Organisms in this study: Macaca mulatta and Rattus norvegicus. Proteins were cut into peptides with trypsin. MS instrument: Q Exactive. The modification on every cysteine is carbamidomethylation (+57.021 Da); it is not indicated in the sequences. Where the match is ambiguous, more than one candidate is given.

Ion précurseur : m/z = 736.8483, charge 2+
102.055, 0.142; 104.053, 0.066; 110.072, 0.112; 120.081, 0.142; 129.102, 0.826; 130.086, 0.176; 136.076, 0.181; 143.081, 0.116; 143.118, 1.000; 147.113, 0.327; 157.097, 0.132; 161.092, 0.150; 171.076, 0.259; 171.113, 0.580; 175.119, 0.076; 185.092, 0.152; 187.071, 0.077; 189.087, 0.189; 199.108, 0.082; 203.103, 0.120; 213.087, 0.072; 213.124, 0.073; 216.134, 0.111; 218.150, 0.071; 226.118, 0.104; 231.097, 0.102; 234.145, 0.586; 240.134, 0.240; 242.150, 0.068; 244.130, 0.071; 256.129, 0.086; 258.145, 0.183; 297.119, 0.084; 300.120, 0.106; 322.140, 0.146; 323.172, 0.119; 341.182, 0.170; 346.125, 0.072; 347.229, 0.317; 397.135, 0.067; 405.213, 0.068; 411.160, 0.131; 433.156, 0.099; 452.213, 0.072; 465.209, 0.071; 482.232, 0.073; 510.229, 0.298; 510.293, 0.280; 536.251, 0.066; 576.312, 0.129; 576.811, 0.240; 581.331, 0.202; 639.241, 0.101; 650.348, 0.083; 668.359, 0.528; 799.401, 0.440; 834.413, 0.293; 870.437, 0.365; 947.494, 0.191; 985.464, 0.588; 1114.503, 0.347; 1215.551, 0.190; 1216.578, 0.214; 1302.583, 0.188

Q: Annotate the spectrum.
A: 147.113 -> y1 +K, 234.145 -> y2 +S, 347.229 -> y3 +I, 510.293 -> y4 +Y, 581.331 -> y5 +A, 668.359 -> y6 +S, 799.401 -> y7 +M, 870.437 -> y8 +A, 985.464 -> y9 +D, 1114.503 -> y10 +E, 1215.551 -> y11 +T, 1302.583 -> y12 +S, 171.113 -> b2 +GL, 258.145 -> b3 +S, 129.102 -> y1-H2O, 130.086 -> y1-NH3, 216.134 -> y2-H2O, 650.348 -> y6-H2O, 240.134 -> b3-H2O, 341.182 -> b4-H2O, 143.118 -> a2, 161.092 -> internal ST-CO, 171.076 -> internal ST-H2O, 187.071 -> internal DA, 189.087 -> internal ST, 203.103 -> internal TE-CO, 213.087 -> internal TE-H2O, 231.097 -> internal TE, 322.140 -> internal SAY, 346.125 -> internal TED, 433.156 -> internal STED, 102.055 -> imm E, 104.053 -> imm M, 136.076 -> imm Y

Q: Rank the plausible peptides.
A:
* GLSTEDAMSAYISK (0.99)

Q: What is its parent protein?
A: Acyl-CoA-binding domain-containing protein 7 (ACBD7, A0A1D5QHH2, Macaca mulatta), residues 65 to 78 (not unique: other genes encoding it, 1).

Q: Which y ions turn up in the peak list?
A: y1, y2, y3, y4, y5, y6, y7, y8, y9, y10, y11 and y12.